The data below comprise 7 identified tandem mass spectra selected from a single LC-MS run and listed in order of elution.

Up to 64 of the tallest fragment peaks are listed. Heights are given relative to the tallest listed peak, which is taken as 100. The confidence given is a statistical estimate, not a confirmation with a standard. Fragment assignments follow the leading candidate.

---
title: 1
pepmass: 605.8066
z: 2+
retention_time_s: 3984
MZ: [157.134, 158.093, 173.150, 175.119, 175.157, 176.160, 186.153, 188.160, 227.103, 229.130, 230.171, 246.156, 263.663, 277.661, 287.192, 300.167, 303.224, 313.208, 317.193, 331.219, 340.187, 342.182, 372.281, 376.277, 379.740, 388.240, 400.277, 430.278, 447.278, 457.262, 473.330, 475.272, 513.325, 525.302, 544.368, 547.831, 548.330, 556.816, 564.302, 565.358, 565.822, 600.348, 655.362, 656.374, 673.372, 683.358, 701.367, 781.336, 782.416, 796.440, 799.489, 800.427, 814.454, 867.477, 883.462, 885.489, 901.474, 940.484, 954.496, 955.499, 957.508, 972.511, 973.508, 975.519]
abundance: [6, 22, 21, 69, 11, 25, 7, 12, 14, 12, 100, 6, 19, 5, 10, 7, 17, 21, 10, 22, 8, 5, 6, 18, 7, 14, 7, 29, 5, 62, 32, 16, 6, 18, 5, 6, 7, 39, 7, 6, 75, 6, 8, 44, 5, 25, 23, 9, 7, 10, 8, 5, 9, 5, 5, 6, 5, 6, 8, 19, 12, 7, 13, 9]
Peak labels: 175.119: y1 +R; 246.156: y2 +A; 317.193: y3 +A; 430.278: y4 +L; 656.374: y6 +PE; 331.219: b1 +(+229.16)-T; 388.240: b2 +G; 781.336: b5 +S(+79.97)PE; 158.093: y1-NH3; 229.130: y2-NH3; 300.167: y3-NH3; 782.416: y8-H3PO4; 457.262: b3-H3PO4; 683.358: b5-H3PO4; 796.440: b6-H3PO4; 867.477: b7-H3PO4; 303.224: a1; 556.816: precursor-H3PO4^2+; 340.187: int(PEL); 230.171: tag ion
Possible peptides:
- (+229.16)-TGS(+79.97)PELAAR, probability 99%
Calculated mass: 1209.5958 Da; Bonds covered: 7 of 8; Measured neutral mass: 1209.599 Da

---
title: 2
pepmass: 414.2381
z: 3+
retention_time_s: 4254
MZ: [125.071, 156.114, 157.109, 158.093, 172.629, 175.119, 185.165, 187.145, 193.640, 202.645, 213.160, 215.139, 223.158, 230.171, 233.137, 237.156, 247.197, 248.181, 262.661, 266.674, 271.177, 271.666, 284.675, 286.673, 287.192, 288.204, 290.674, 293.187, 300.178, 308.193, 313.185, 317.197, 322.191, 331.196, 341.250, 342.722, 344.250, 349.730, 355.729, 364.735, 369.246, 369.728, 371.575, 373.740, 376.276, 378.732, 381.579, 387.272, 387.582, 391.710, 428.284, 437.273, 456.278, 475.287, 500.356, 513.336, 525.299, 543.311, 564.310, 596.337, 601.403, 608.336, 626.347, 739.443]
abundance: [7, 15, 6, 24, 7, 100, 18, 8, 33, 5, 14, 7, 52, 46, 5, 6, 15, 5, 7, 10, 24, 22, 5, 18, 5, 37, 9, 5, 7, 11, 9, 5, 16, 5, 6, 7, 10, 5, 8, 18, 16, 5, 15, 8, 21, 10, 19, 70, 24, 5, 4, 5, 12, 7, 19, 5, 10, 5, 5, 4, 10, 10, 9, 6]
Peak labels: 175.119: y1 +R; 288.204: y2 +L; 387.272: y3 +V; 500.356: y4 +I; 601.403: y5 +T; 193.640: b1^2+ +(+229.16)-R; 237.156: b2^2+ +S; 157.109: y1-H2O; 158.093: y1-NH3; 271.177: y2-NH3; 456.278: b2-NH3; 271.666: b3-H3PO4^2+; 322.191: b4-H3PO4^2+; 378.732: b5-H3PO4^2+; 381.579: precursor-H3PO4^3+; 185.165: int(IV-CO); 187.145: int(TI-CO); 213.160: int(IV); 215.139: int(TI); 230.171: tag ion
Possible peptides:
- (+229.16)-RSS(+79.97)TIVLR, probability 95%
Calculated mass: 1239.6903 Da; Bonds covered: 7 of 7; Measured neutral mass: 1239.692 Da

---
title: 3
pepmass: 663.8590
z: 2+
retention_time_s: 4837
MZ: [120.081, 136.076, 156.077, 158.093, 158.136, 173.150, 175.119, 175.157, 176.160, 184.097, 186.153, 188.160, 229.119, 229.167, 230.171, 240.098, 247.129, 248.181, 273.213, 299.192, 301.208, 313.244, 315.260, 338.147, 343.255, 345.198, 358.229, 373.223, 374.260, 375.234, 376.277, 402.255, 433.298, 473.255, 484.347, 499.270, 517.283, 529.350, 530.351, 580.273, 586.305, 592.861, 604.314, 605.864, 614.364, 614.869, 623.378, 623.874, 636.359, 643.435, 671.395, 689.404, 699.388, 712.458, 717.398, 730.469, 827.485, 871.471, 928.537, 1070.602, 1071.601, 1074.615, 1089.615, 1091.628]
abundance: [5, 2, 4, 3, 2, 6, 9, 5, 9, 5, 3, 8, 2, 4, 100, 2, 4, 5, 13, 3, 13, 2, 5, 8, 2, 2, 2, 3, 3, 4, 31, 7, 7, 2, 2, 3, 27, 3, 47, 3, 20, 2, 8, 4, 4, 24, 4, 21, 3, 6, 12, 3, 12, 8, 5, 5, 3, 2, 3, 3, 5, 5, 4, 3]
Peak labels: 376.277: y1 +K(+229.16); 433.298: y2 +G; 530.351: y3 +P; 643.435: y4 +L; 301.208: b1 +(+229.16)-A; 402.255: b2 +T; 517.283: b3 +D; 712.458: y5-H3PO4; 827.485: y6-H3PO4; 928.537: y7-H3PO4; 499.270: b3-H2O; 586.305: b4-H3PO4; 699.388: b5-H3PO4; 273.213: a1; 374.260: a2; 614.869: precursor-H3PO4^2+; 230.171: tag ion
Possible peptides:
- (+229.16)-ATDS(+79.97)LPGK(+229.16), probability 99%
Calculated mass: 1325.6998 Da; Bonds covered: 7 of 7; Measured neutral mass: 1325.703 Da

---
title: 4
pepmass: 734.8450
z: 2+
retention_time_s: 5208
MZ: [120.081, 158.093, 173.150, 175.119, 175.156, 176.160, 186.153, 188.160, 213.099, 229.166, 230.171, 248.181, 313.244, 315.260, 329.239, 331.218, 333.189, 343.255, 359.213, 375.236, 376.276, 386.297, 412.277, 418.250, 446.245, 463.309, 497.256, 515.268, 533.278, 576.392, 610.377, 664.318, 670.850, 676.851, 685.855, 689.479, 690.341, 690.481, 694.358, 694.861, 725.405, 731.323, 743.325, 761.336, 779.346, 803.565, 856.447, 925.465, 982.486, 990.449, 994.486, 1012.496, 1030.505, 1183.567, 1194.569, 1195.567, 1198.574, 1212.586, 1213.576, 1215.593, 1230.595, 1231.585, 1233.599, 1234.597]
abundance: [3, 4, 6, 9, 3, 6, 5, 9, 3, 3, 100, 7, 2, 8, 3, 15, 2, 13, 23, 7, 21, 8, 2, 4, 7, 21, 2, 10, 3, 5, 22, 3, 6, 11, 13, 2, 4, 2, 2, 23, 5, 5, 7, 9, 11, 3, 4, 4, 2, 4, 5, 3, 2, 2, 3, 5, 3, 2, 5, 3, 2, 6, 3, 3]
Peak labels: 376.276: y1 +K(+229.16); 463.309: y2 +S; 610.377: y3 +F; 725.405: y4 +D; 856.447: y5 +M; 359.213: b1 +(+229.16)-E; 446.245: b2 +S; 925.465: y6-H3PO4; 1012.496: y7-H3PO4; 515.268: b3-H3PO4; 761.336: b5-H3PO4; 331.218: a1; 418.250: a2; 685.855: precursor-H3PO4^2+; 120.081: immonium F; 230.171: tag ion
Possible peptides:
- (+229.16)-ESS(+79.97)MDFSK(+229.16), probability 98%
Calculated mass: 1467.6722 Da; Bonds covered: 7 of 7; Measured neutral mass: 1467.675 Da

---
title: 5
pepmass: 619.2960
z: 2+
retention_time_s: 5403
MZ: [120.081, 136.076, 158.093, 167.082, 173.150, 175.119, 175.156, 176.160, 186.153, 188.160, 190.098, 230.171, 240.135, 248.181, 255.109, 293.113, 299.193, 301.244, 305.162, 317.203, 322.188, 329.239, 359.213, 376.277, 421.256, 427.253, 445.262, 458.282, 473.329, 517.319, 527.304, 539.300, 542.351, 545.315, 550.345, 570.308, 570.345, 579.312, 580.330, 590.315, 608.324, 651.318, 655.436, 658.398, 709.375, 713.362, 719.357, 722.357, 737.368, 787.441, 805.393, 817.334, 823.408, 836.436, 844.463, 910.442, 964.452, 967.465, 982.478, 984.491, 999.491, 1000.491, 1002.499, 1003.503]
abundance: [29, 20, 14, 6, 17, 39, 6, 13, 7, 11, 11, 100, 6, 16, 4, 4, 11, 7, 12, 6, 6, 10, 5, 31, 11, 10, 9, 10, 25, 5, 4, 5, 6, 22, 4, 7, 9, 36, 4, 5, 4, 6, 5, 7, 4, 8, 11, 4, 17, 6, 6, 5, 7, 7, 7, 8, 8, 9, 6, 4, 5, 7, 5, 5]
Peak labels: 175.119: y1 +R; 322.188: y2 +F; 421.256: y3 +V; 713.362: y5 +YE; 817.334: b4; 158.093: y1-NH3; 305.162: y2-NH3; 823.408: y6-H2O; 427.253: b2-H3PO4; 590.315: b3-H3PO4; 719.357: b4-H3PO4; 570.308: precursor-H3PO4^2+; 120.081: immonium F; 136.076: immonium Y; 230.171: tag ion
Possible peptides:
- (+229.16)-S(+79.97)QYEVFR, probability 98%
Calculated mass: 1236.5743 Da; Bonds covered: 4 of 6; Measured neutral mass: 1236.577 Da

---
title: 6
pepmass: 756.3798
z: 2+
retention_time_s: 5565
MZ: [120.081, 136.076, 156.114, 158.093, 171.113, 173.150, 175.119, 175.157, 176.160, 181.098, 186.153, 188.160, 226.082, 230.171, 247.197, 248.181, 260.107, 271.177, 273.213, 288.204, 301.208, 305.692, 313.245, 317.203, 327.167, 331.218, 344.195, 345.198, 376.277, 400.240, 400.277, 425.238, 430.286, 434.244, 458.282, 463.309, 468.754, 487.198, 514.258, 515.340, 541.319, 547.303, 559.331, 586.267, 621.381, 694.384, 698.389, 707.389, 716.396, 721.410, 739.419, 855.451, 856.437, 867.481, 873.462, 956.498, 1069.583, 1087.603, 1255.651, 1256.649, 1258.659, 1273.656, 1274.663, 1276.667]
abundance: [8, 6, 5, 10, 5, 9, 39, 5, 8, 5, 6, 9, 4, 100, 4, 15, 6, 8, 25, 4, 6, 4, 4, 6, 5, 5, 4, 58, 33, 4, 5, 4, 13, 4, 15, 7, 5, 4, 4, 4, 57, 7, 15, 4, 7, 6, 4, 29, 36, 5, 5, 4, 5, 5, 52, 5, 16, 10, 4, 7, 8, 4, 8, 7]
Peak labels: 175.119: y1 +R; 288.204: y2 +L; 547.303: y4 +C(+57.02)V; 873.462: y7 +PTQ; 345.198: b1 +(+229.16)-D; 458.282: b2 +L; 158.093: y1-NH3; 271.177: y2-NH3; 855.451: y7-H2O; 856.437: y7-NH3; 956.498: y8-H3PO4; 1069.583: y9-H3PO4; 541.319: b3-H3PO4; 739.419: b5-H3PO4; 867.481: b6-H3PO4; 317.203: a1; 430.286: a2; 707.389: precursor-H3PO4^2+; 260.107: int(C(+57.02)V); 327.167: int(PTQ); 487.198: int(PTQC(+57.02)); 586.267: int(PTQC(+57.02)V); 230.171: tag ion
Possible peptides:
- (+229.16)-DLT(+79.97)PTQC(+57.02)VLR, probability 98%
Calculated mass: 1510.7418 Da; Bonds covered: 6 of 9; Measured neutral mass: 1510.745 Da

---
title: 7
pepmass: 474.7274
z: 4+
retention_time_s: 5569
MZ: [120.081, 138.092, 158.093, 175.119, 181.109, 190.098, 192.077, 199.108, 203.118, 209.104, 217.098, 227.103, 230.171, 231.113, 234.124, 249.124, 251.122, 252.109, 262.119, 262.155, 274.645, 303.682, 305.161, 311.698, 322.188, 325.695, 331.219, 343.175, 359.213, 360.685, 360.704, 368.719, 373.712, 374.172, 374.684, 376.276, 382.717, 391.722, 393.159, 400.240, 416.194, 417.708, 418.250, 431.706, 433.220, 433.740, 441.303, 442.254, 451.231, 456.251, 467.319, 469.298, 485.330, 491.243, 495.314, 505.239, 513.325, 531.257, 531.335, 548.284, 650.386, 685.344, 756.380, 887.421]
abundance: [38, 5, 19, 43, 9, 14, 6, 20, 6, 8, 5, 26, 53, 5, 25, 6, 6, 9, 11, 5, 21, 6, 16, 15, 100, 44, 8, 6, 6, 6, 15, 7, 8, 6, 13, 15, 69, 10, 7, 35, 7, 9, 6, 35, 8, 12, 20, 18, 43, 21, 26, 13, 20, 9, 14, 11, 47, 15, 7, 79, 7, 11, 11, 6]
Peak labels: 175.119: y1 +R; 322.188: y2 +F; 451.231: y3 +E; 548.284: y4 +P; 274.645: y4^2+; 685.344: y5 +H; 343.175: y5^2+; 756.380: y6 +A; 887.421: y7 +M; 331.219: b1 +(+229.16)-T; 374.684: b4^2+ +S(+79.97)IH; 431.706: b5^2+ +N; 505.239: b6^2+ +F; 158.093: y1-NH3; 305.161: y2-NH3; 433.220: y3-H2O; 531.257: y4-NH3; 400.240: b2-H3PO4; 513.325: b3-H3PO4; 650.386: b4-H3PO4; 325.695: b4-H3PO4^2+; 382.717: b5-H3PO4^2+; 456.251: b6-H3PO4^2+; 181.109: int(AH-CO); 199.108: int(PE-CO); 209.104: int(AH); 227.103: int(PE); 234.124: int(NF-CO); 252.109: int(HN); 262.119: int(NF); 374.172: int(PEF); 393.159: int(NFM); 120.081: immonium F; 230.171: tag ion
Possible peptides:
- (+229.16)-TS(+79.97)IHNFMAHPEFR, probability 90%
- (+229.16)-T(+79.97)SIHNFMAHPEFR, probability 10%
The doubt is over which residue is modified.
Calculated mass: 1894.8752 Da; Bonds covered: 10 of 12; Measured neutral mass: 1894.880 Da

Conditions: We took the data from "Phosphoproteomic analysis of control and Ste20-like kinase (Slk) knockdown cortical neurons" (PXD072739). organism=Mus musculus. The study asks which phosphorylation sites in mouse cortical neurons depend on the kinase SLK. Cultured neurons were transduced with control or shRNA against Slk lentivirus (5 replicates each), TMT10plex-labelled, combined, phospho-enriched and fractionated, so each run holds all conditions mixed. Recorded for this sample: material: cultured cortical neurons; time: 14-15 days in vitro; medium: Basal Medium Eagle with B-27, FBS, glucose, L-glutamine; extract: phosphopeptide enrichment; mixed conditions: control vector (channels 126-128C) and Slk knockdown shRNA (channels 129N-131). The proteins underwent trypsin digestion. Mass spectrometer: Q Exactive. Fragmentation method: HCD.